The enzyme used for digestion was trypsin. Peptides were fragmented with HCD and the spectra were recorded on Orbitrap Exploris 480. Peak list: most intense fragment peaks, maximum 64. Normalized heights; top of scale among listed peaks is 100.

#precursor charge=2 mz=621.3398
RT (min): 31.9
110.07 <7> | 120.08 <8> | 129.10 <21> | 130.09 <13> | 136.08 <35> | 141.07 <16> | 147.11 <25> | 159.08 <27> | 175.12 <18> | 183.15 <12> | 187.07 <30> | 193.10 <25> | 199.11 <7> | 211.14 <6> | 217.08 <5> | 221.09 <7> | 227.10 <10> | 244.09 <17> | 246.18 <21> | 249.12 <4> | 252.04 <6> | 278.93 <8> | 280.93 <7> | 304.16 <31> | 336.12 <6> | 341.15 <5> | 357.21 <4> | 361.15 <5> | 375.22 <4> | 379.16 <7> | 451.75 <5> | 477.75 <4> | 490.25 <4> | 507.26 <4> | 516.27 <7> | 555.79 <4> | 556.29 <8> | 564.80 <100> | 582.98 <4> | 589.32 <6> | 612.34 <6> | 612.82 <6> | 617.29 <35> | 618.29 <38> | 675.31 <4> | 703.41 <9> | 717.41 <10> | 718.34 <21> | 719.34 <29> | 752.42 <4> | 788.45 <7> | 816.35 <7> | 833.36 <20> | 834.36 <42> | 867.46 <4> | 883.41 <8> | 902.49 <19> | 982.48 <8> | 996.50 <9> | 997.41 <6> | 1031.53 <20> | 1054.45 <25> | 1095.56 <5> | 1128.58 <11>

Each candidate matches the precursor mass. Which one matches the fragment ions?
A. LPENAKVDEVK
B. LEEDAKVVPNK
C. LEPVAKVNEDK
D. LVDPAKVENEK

Selected: A, LPENAKVDEVK. The counts of b and y ions that match are 18 for A, 4 for B, 6 for C and 4 for D.

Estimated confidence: 0.99
Peak labels: 147.11 [y1] | 246.18 [y2] | 375.22 [y3] | 490.25 [y4] | 589.32 [y5] | 717.41 [y6] | 788.45 [y7] | 902.49 [y8] | 451.75 [y8(2+)] | 1031.53 [y9] | 516.27 [y9(2+)] | 1128.58 [y10] | 564.80 [y10(2+)] | 211.14 [b2] | 752.42 [b7] | 867.46 [b8] | 996.50 [b9] | 1095.56 [b10] | 129.10 [y1-H2O] | 130.09 [y1-NH3] | 357.21 [y3-H2O] | 555.79 [y10-H2O(2+)] | 556.29 [y10-NH3(2+)] | 183.15 [a2] | 341.15 [int PEN]